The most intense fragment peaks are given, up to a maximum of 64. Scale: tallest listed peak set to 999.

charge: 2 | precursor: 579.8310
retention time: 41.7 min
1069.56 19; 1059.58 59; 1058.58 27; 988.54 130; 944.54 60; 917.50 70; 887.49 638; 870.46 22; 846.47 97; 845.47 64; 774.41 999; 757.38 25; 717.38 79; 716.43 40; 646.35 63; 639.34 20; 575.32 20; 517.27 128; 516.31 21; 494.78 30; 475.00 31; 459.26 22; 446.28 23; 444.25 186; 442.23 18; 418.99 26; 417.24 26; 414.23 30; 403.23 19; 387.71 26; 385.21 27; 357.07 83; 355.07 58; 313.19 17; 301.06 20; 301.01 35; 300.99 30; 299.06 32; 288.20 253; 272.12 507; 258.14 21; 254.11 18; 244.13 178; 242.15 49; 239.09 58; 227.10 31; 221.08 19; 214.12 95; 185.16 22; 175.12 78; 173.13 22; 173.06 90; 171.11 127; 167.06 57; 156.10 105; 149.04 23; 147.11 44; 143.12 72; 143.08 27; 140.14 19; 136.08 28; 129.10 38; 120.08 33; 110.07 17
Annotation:
147.11  y1 +K
446.28  y3 +WL
575.32  y4 +E
646.35  y5 +A
846.47  y6 +K(+72.02)
917.50  y7 +A
459.26  y7++
988.54  y8 +A
494.78  y8++
1059.58  y9 +A
171.11  b2 +VA
242.15  b3 +A
313.19  b4 +A
129.10  y1-H2O
143.12  a2
Best candidate: VAAAK(+72.02)AEWLK
Posterior probability: 90%
Formula: C54H87N13O15
Calculated mass: 1157.6445 Da
Matched intensity: 16%
Cleavages seen: 8 of 9
Protein: Large ribosomal subunit protein uL18 (LOC113209077, A0A6J1SS99)
Neutral mass: 1157.647 Da

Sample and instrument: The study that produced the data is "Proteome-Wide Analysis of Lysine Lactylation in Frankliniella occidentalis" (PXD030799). The sample analysed here came from Frankliniella sp. BIOUG14947-G11. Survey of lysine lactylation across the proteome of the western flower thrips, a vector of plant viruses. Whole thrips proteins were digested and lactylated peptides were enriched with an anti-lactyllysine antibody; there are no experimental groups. Sample details: material: whole insect; extract: anti-lactyllysine immunoaffinity enrichment. The enzyme used for digestion was trypsin. Acquired on Q Exactive HF with HCD.